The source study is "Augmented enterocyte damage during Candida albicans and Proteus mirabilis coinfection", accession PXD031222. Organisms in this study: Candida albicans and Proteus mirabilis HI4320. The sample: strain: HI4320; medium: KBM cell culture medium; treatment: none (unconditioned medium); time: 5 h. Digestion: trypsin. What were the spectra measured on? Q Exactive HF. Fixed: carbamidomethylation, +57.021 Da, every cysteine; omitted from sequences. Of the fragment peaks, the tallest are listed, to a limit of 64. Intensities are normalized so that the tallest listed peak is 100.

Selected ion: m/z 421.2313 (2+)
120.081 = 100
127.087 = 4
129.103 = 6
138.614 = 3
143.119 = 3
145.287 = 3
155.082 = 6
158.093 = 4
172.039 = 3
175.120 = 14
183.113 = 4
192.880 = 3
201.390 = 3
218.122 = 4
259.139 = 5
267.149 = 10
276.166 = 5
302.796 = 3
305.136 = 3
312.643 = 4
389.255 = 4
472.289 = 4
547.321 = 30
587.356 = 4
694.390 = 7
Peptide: FFSALTR
Assignment confidence: 99%
Formula: C40H60N10O10
Monoisotopic mass: 840.4494 Da
Precursor error: -1.6 ppm
Backbone bonds with an ion: 5 of 6
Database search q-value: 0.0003
Species: Proteus mirabilis
Residues whose order the peaks leave open: S3-A4
Ion assignments: 120.081 -> Imm-F; 158.093 -> y1-NH3; 175.120 -> y1; 259.139 -> y2-NH3; 267.149 -> a2; 276.166 -> y2; 389.255 -> y3; 547.321 -> y5; 694.390 -> y6